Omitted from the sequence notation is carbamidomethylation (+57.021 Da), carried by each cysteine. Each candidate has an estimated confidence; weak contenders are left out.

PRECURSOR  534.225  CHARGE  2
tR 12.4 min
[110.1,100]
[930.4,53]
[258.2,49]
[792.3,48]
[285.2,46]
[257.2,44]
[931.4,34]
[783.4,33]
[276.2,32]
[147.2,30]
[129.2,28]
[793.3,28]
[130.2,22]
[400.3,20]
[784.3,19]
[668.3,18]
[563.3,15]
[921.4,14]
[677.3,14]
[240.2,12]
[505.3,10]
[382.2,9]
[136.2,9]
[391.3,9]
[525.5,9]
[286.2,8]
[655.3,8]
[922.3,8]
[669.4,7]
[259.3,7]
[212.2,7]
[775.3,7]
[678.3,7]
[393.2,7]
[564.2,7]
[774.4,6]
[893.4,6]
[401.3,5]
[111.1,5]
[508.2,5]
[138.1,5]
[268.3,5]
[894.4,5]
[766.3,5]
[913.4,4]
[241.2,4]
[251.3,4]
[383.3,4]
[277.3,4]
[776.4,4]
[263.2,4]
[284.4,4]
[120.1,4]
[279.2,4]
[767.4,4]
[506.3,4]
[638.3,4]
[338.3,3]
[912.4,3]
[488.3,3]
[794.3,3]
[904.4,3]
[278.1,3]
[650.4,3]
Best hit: HFDYNDEK
Reliability: 99%
PTMs: none | Calculated mass: 1066.4356 Da | Intensity explained: 73% | From protein: Cytochrome P450 2E1 (CYP2E1, P05181) | Residues: 188-195 | Taxon: Homo sapiens | Observed mass: 1066.435 Da
What each peak is: 120.1: Imm-F, 129.2: y1-H2O, 136.2: Imm-Y, 147.2: y1, 257.2: a2, 258.2: y2-H2O, 276.2: y2, 285.2: b2, 382.2: b3-H2O, 391.3: y3, 400.3: b3, 401.3: b3 13C, 488.3: y4-NH3, 505.3: y4, 506.3: y4 13C, 525.5: parent-H2O++, 563.3: b4, 564.2: b4 13C, 650.4: y5-H2O, 668.3: y5, 669.4: y5 13C, 677.3: b5, 678.3: b5 13C, 766.3: y6-NH3, 774.4: b6-H2O, 775.3: b6-NH3, 776.4: b6-NH3 13C, 783.4: y6, 784.3: y6 13C, 792.3: b6, 793.3: b6 13C, 893.4: a7, 904.4: b7-NH3, 912.4: y7-H2O, 913.4: y7-NH3, 921.4: b7, 922.3: b7 13C, 930.4: y7, 931.4: y7 13C

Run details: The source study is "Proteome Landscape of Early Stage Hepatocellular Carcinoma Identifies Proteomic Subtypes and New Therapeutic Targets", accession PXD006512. The analysed material came from Homo sapiens. Enzyme: trypsin. Acquired on Orbitrap Fusion with HCD. The fragment scans are low resolution (about ±0.5 m/z).